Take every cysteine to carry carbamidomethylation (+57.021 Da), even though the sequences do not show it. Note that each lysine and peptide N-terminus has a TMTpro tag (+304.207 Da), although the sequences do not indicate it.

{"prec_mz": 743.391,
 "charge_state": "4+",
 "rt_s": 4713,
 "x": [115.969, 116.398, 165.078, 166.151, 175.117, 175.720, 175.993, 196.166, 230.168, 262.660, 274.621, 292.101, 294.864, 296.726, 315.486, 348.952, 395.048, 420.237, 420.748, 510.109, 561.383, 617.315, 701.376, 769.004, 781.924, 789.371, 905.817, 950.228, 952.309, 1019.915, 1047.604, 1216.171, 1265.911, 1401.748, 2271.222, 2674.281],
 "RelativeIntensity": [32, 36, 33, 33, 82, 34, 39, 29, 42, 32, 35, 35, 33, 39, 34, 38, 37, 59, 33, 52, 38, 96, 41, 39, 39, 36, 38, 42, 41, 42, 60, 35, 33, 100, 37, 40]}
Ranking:
1. DQS(ph)PEPKVPEQPVKEDR	0.90
Modifications: phosphorylation on S3 | Chemical formula: C108[13C]21H212N27[15N]6O43P | Monoisotopic mass: 2969.5681 Da | Bond coverage: 4 of 16 | Source protein: A-kinase anchor protein 3 (AKAP3, O75969) | Protein's organism: Homo sapiens
Annotation: y_9 = 1401.748, b_3-H3PO4 = 617.315, y_1 = 175.117, y_6 = 1047.604, b_1 = 420.237, y_9^2 = 701.376

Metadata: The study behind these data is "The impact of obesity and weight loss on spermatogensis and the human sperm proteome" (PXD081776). The sample material stems from Homo sapiens. The peptides come from proteins digested with trypsin. Spectra from Q Exactive, fragmentation method HCD.